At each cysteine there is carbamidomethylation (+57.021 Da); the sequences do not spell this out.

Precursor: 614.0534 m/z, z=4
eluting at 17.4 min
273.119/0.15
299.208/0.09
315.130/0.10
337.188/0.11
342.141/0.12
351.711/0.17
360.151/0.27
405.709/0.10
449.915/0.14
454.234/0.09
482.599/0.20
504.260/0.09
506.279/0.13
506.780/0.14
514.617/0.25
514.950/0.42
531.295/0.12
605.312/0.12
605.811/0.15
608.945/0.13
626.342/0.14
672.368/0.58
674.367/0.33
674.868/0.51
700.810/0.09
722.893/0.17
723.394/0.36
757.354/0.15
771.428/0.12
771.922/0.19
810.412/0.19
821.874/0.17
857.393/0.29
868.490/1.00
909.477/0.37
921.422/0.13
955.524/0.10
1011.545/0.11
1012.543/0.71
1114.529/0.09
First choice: AKVAELQAELDDSRGAASHAEER
ID confidence: strong, 90%
Elemental formula: C100H165N33O39
Theoretical neutral mass: 2452.1942 Da
Bonds covered: 6 of 22
From protein: Response regulator FrzS (frzS, Q1D4U9)
Species: Myxococcus xanthus
Order not shown by the fragments: A1-V3, A4-L6, D11-R23
Assigned peaks:
273.119/0.15 unassigned
299.208/0.09 b(3)
315.130/0.10 unassigned
337.188/0.11 unassigned
342.141/0.12 unassigned
351.711/0.17 unassigned
360.151/0.27 unassigned
405.709/0.10 unassigned
449.915/0.14 unassigned
454.234/0.09 unassigned
482.599/0.20 unassigned
504.260/0.09 unassigned
506.279/0.13 unassigned
506.780/0.14 unassigned
514.617/0.25 unassigned
514.950/0.42 unassigned
531.295/0.12 unassigned
605.312/0.12 unassigned
605.811/0.15 unassigned
608.945/0.13 unassigned
626.342/0.14 unassigned
672.368/0.58 unassigned
674.367/0.33 unassigned
674.868/0.51 unassigned
700.810/0.09 y(13)(2+)
722.893/0.17 unassigned
723.394/0.36 unassigned
757.354/0.15 y(14)(2+)
771.428/0.12 unassigned
771.922/0.19 unassigned
810.412/0.19 unassigned
821.874/0.17 y(15)(2+)
857.393/0.29 y(16)(2+)
868.490/1.00 unassigned
909.477/0.37 unassigned
921.422/0.13 y(17)(2+)
955.524/0.10 unassigned
1011.545/0.11 unassigned
1012.543/0.71 unassigned
1114.529/0.09 unassigned
Probably co-isolated: SQGSPVPESLAR, charge 2, m/z 614.32; its peaks: b(3) 273.12, b(4) 360.15, y(6) 672.37, y(8) 868.49, y(9) 955.52, y(10) 1012.54

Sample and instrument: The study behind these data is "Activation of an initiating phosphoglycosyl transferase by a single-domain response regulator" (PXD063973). organism=Myxococcus xanthus DK 1622. Sample details: strain: DK1622 background; material: cells. The proteins underwent trypsin digestion. The instrument was Orbitrap Exploris 480, and the fragmentation method was HCD.